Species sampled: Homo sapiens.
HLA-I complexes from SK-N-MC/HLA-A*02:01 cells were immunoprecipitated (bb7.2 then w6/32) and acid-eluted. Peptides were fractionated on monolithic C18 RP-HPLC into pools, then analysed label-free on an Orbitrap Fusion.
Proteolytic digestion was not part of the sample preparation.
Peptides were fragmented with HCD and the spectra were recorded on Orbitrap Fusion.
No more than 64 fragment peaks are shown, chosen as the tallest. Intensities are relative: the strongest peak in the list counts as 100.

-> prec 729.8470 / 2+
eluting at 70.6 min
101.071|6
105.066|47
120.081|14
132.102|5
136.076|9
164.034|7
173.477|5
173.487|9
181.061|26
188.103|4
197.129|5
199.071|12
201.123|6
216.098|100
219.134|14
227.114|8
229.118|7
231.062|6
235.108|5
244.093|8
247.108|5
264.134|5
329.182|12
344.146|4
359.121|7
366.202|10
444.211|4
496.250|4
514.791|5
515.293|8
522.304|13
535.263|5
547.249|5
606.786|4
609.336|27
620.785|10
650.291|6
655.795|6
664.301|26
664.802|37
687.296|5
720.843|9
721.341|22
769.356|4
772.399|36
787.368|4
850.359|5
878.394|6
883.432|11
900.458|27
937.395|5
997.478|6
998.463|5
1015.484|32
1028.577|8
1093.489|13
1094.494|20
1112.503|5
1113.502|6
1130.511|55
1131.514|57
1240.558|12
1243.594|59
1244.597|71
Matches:
1. SQLDDQYSRFSL - 0.99
Modified residues: none | Calculated monoisotopic mass: 1457.6787 Da | Explained intensity: 78% | Protein: Signal transducer and activator of transcription 1-alpha/beta (STAT1, P42224) | Organism: Homo sapiens | Neutral mass: 1457.679 Da | Order not shown by the fragments: S1-Q2
Labelled peaks: Q immonium (101.071) | F immonium (120.081) | y1 (132.102) | Y immonium (136.076) | a2 (188.103) | b2-NH3 (199.071) | y2-H2O (201.123) | b2 (216.098) | y2 (219.134) | internal-LD (229.118) | internal-DD (231.062) | internal-FS (235.108) | internal-DQ (244.093) | b3 (329.182) | internal-LDD (344.146) | internal-DDQ (359.121) | y3 (366.202) | b4 (444.211) | y4 (522.304) | internal-QYSR (535.263) | b9²⁺ (547.249) | y5 (609.336) | b10²⁺ (620.785) | b11²⁺ (664.301) | b11²⁺ iso1 (664.802) | b6 (687.296) | p-H2O²⁺ (720.843) | y6 (772.399) | b7 (850.359) | y7-NH3 (883.432) | y7 (900.458) | b8 (937.395) | y8-H2O (997.478) | y8-NH3 (998.463) | y8 (1015.484) | b9 (1093.489) | y9-H2O (1112.503) | y9-H2O iso1 (1113.502) | y9 (1130.511) | y9 iso1 (1131.514) | b10 (1240.558) | y10 (1243.594) | y10 iso1 (1244.597)